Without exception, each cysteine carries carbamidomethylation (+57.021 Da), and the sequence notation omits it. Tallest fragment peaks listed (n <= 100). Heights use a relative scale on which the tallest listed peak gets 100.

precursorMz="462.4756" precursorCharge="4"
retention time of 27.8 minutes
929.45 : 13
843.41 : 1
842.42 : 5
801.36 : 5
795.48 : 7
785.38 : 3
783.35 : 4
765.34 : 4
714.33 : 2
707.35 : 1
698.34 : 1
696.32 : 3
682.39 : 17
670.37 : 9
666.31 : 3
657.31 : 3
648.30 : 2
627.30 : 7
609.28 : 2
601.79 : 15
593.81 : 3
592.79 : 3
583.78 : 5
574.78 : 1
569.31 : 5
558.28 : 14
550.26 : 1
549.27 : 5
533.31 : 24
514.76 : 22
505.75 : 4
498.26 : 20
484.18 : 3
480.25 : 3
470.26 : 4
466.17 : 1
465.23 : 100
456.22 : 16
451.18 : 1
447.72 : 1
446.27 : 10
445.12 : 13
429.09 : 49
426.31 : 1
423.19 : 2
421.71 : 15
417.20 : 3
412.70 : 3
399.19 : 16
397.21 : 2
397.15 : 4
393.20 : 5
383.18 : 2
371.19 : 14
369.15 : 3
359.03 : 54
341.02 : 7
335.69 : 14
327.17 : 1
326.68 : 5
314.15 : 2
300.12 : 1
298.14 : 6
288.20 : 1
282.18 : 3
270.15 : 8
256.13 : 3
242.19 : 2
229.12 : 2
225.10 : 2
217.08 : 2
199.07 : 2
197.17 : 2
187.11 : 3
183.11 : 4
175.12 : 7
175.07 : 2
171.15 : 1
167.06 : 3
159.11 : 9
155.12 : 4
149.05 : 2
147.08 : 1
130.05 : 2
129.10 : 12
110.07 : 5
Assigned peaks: imm. H at 110.07; int SS-CO at 147.08; int SV-CO at 159.11; int SS at 175.07; y1 at 175.12; int SV at 187.11; b2-H2O at 199.07; b2 at 217.08; int HS at 225.10; int VE at 229.12; y2 at 288.20; b3-H2O at 300.12; y6-H2O++ at 326.68; y6-NH3++ at 327.17; y6++ at 335.69; y7++ at 393.20; int SGDH at 397.15; b4-H2O at 399.19; y8-H2O++ at 412.70; b4 at 417.20; y8++ at 421.71; y4 at 446.27; y9-H2O++ at 456.22; y9++ at 465.23; b5-H2O at 498.26; y10-H2O++ at 505.75; y10++ at 514.76; y5 at 533.31; y11-H2O++ at 549.27; y11++ at 558.28; y12-H2O++ at 592.79; y12++ at 601.79; b6-H2O at 627.30; y13-H2O++ at 657.31; y13++ at 666.31; y6 at 670.37; b7-H2O at 714.33; b8-H2O at 801.36; y8 at 842.42; y9 at 929.45
Leading candidate: TDTVVESSVSGDHSGTLR (very high)
Elemental formula: C74H123N23O32
Calculated mass: 1845.8704 Da
Precursor mass error: +1.5 ppm
Intensity explained: 58%
Bond coverage: 14 of 17
Source protein: Rho guanine nucleotide exchange factor 38 (ARHGEF38, Q9NXL2)
Species: Homo sapiens
Neutral mass: 1845.873 Da

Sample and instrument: The biological source of the sample is Homo sapiens. The digesting enzyme was trypsin. Fragmentation method: HCD.